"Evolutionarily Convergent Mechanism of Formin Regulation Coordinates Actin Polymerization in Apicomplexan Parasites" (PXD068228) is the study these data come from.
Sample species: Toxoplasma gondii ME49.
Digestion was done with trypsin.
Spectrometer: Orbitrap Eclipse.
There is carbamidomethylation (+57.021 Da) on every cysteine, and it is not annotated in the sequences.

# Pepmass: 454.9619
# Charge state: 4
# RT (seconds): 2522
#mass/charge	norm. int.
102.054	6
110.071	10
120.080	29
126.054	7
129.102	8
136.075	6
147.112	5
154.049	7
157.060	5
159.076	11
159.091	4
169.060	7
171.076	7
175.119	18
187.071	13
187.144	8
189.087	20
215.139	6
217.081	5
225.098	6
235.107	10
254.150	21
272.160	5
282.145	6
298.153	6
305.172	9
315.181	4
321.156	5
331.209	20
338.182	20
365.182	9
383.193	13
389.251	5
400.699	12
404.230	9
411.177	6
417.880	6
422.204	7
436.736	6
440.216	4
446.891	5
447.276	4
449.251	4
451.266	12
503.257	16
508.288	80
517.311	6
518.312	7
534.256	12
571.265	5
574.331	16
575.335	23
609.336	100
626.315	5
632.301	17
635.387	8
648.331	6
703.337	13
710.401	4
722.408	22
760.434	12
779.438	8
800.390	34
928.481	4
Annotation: 800.390 -> y8 | 120.080 -> Imm-F | 189.087 -> a2 | 331.209 -> y3 | 175.119 -> y1 | 632.301 -> y6 | 503.257 -> y5 | 703.337 -> y7 | 534.256 -> y14+++ | 400.699 -> y8++ | 110.071 -> Imm-H | 417.880 -> y11+++ | 102.054 -> Imm-E | 411.177 -> SHW internal | 217.081 -> b2 | 626.315 -> y11++ | 446.891 -> y12+++ | 928.481 -> y9 | 159.091 -> Imm-W
Putative IDs:
1) SEDFSHWKPAEGDGVR - firm
Molecular formula: C79H113N23O27; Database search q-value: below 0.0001; Source protein: RING-type E3 ubiquitin transferase (TGME49_261450, S8GLX9); Precursor neutral mass: 1815.818 Da; Order taken from the database: S1-E2, D3-F4, H6-W7, G12-D13, G14-V15